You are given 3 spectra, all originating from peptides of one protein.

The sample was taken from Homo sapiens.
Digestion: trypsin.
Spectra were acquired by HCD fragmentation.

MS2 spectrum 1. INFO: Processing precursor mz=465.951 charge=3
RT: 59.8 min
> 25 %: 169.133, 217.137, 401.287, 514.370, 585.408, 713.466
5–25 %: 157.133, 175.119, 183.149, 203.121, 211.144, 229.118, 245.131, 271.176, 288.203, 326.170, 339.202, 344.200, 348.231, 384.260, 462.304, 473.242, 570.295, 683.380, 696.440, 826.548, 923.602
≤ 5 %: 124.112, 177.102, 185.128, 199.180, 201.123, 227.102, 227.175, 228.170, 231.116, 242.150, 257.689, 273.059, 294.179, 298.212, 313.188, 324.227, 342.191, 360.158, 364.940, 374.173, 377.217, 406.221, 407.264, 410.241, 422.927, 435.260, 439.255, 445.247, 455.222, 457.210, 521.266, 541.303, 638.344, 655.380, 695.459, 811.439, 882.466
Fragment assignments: y5 (585.41), y3 (401.29), y6 (713.47), y4 (514.37), a2 (217.14), b2 (245.13), b4 (473.24), y6-17 (696.44), b5 (570.30), y1 (175.12), y2 (288.20), internal VEP (326.17), internal PLQ (339.20), y8 (923.60), internal PL-28 (183.15), b3 (344.20), b6 (683.38), internal PL (211.14), y8(2+) (462.30), internal VE (229.12), y2-17 (271.18), internal AI-28 (157.13), y3-17 (384.26), internal MV-28 (203.12), y7 (826.55), internal IL-28 (199.18), internal IL (227.18), internal VE-28 (201.12), internal MVE (360.16), internal MV (231.12), a4 (445.25), internal AIL (298.21), b7 (811.44), internal LQA (313.19), internal LQ (242.15), internal AI (185.13), internal MVEP (457.21), internal EP (227.10), b8 (882.47), internal PLQA (410.24), y4(2+) (257.69), internal VEPL (439.26), a6 (655.38)
Interpretation: LMVEPLQAILIR, probability 0.99

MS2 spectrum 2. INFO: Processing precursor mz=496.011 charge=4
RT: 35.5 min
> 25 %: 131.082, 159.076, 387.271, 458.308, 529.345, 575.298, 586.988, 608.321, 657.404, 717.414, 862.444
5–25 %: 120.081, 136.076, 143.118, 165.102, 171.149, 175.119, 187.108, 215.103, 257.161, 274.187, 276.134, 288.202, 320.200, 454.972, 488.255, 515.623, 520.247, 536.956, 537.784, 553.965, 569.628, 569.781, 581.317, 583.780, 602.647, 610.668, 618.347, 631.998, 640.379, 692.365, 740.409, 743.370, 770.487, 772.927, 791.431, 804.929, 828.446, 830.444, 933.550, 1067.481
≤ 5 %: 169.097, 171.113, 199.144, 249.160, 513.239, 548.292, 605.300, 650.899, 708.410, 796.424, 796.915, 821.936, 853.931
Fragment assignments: a2 (131.08), y5 (529.35), y6 (657.40), y15(3+) (608.32), y4 (458.31), b2 (159.08), y3 (387.27), y14(2+) (862.44), y14(3+) (575.30), y1 (175.12), y2 (274.19), y14-64(2+) (830.44), y6-17 (640.38), internal AV-28 (143.12), y13(2+) (804.93), imm(Y) (136.08), y7 (770.49), internal VD (215.10), y16(3+) (632.00), y13(3+) (536.96), y2-17 (257.16), y13-64(2+) (772.93), internal VD-28 (187.11), y12(2+) (740.41), y8 (933.55), y12-64(2+) (708.41), y13-17(2+) (796.42), y14-17(2+) (853.93), internal AV (171.11)
Interpretation: SAVDEDRKM[+15.9949]YLQAAIVR, probability 0.99

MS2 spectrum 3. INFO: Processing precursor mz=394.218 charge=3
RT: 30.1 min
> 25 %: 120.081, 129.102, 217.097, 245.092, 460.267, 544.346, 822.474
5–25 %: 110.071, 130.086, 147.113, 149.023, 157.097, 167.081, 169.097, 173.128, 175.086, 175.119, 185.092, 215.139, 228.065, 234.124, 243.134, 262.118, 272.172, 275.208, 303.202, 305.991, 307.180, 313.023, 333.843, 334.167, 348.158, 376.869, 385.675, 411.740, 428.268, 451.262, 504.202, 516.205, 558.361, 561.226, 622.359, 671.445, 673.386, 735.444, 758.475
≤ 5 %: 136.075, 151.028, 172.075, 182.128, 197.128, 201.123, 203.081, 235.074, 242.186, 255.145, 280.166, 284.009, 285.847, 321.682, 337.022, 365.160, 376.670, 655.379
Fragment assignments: imm(F) (120.08), y8(2+) (460.27), y1-18 (129.10), y7 (822.47), b2-17 (245.09), b2 (262.12), y5 (622.36), y7-64 (758.48), y1 (147.11), y8-64(2+) (428.27), y6 (735.44), y1-17 (130.09), y8(3+) (307.18), y5-64 (558.36), y6-64 (671.45), a2 (234.12), y2 (275.21), y8-18(2+) (451.26), internal ISM[+15.9949] (348.16), y7(2+) (411.74)
Interpretation: FNPSISM[+15.9949]IKK, probability 0.99

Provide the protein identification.
Cullin-2 (CUL2, Q13617).

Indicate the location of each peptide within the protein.
LMVEPLQAILIR (150-161), SAVDEDRKMYLQAAIVR (670-686), FNPSISMIKK (711-720).

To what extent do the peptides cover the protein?
5% coverage, from 39 of 745 residues.